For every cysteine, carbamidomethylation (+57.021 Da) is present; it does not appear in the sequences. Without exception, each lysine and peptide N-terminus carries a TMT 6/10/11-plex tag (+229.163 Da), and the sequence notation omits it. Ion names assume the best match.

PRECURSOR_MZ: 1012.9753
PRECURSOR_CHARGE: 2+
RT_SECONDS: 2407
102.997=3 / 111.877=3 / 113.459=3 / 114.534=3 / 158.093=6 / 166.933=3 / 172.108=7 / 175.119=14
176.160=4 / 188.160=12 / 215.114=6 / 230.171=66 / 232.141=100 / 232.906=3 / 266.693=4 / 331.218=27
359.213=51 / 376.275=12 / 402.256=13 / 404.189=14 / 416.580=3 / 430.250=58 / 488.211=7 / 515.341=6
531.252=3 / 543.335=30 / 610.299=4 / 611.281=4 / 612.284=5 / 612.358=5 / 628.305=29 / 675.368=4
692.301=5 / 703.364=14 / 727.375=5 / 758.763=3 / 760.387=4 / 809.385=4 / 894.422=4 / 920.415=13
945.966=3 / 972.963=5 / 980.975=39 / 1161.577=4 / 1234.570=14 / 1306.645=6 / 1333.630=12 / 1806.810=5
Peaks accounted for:
175.119 y1
232.141 y2
692.301 y6
359.213 b1
430.250 b2
543.335 b3
703.364 b4
760.387 b5
920.415 b6
1234.570 b9
158.093 y1-NH3
215.114 y2-NH3
531.252 y5-CH4SO
628.305 y6-CH4SO
727.375 y7-CH4SO
331.218 a1
402.256 a2
515.341 a3
675.368 a4
980.975 precursor-CH4SO^2
230.171 cleaved tag
Leading candidate: EALCGCSLNVPTM(ox)DGR, probability 0.99
Mods: oxidation on M13
Elemental formula: C78[13C]4H138N23[15N]O29S3
Explained intensity: 78%
Cleavages seen: 10 of 15

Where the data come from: The sample is from Mus musculus. Sample details: strain: C57BL/6 background; material: tibialis anterior muscle; health: mixed: healthy and Duchenne muscular dystrophy models; time: 80 weeks of age; multiplexed genotypes: wild type, mdx, mdx52 (3 mice each); fraction: IEF fraction 29. Protease used: trypsin. The mass spectrometer used was Q Exactive, with HCD as the fragmentation method.